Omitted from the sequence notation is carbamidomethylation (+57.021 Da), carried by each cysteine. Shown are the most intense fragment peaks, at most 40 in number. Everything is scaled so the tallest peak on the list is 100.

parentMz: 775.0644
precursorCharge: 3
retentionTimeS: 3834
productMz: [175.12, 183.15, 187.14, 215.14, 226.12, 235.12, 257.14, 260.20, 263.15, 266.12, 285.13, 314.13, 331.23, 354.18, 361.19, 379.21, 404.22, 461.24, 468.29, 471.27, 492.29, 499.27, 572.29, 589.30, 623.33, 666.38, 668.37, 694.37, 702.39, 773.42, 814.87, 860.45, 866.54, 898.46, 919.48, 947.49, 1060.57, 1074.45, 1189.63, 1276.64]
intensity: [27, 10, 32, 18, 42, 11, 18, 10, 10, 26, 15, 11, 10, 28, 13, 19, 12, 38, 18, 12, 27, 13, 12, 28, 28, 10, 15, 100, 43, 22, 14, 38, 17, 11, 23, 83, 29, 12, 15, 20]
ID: HQLIMAPQQSELSSALQGGATR
Assignment confidence: 0.99
Mods: none; Formula: C97H163N31O33S; Bond coverage: 16 of 21; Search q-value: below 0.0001; Protein: Lipoprotein (NITMOv2_3025, A0A0K2GEQ2); Protein positions: 151-172
Explained peaks: 175.12: y1, 226.12: int(PQ), 266.12: b2, 354.18: int(PQQ), 361.19: b3-H2O, 379.21: b3, 404.22: y4, 461.24: y5, 492.29: b4, 589.30: y6, 623.33: b5, 666.38: a6, 694.37: b6, 702.39: y7, 773.42: y8, 860.45: y9, 919.48: b8, 947.49: y10, 1060.57: y11, 1276.64: y13

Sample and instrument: The sample was prepared from Nitrospira moscoviensis. Recorded for this sample: run type: fraction series; strain: M-1; genome: NZ_CP011801.1; material: cells; medium: NOB mineral salts medium with nitrite; setting: membrane bioreactor, steady state; extract: soluble protein fraction, high pH reversed-phase fractionated; fraction: high pH fraction 6. Digestion was done with trypsin. MS instrument: Q Exactive.